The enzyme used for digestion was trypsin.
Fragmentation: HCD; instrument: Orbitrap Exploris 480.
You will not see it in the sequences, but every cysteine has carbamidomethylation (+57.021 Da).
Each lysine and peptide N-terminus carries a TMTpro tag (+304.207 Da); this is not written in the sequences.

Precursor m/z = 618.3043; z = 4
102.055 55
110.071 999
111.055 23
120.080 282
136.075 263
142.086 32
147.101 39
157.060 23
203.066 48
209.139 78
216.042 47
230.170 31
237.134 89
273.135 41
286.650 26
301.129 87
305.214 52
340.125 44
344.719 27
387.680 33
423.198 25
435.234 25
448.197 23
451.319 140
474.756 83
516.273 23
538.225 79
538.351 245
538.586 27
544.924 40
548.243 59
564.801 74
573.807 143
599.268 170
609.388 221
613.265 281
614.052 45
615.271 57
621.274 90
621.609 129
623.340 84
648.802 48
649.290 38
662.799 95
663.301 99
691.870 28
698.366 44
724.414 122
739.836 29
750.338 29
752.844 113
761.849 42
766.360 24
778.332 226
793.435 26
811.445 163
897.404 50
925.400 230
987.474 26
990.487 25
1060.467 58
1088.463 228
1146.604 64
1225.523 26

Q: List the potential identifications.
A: Y[+79.9663]TEFYHVPTHSDASK (firm, 99%)

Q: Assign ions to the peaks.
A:
- 102.055: immonium E
- 110.071: immonium H
- 120.080: immonium F
- 136.075: immonium Y
- 203.066: int SD
- 209.139: int HV-CO
- 216.042: immonium Y(ph)
- 237.134: int HV
- 273.135: int YH-CO
- 301.129: int YH
- 305.214: tag ion
- 340.125: int HSD
- 423.198: int PTHS
- 435.234: int HVPT
- 448.197: int FYH
- 451.319: y1
- 474.756: y6++
- 516.273: y7-H2O++
- 538.225: int PTHSD
- 538.351: y2
- 548.243: b1
- 564.801: y8-H2O++
- 573.807: y8++
- 609.388: y3
- 613.265: b6++
- 614.052: precursor-NH3++++
- 621.274: b12+++
- 621.609: b12+++ M+1
- 623.340: y9++
- 649.290: b2
- 662.799: b7++
- 663.301: b7++ M+1
- 691.870: y10++
- 724.414: y4
- 750.338: a3
- 752.844: b9-H2O++
- 761.849: b9++
- 778.332: b3
- 793.435: y5-H2O
- 811.445: y5
- 897.404: a4
- 925.400: b4
- 1060.467: a5
- 1088.463: b5
- 1146.604: y8
- 1225.523: b6

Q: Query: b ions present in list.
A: b1, b2, b3, b4, b5, b6, b7, b9 and b12.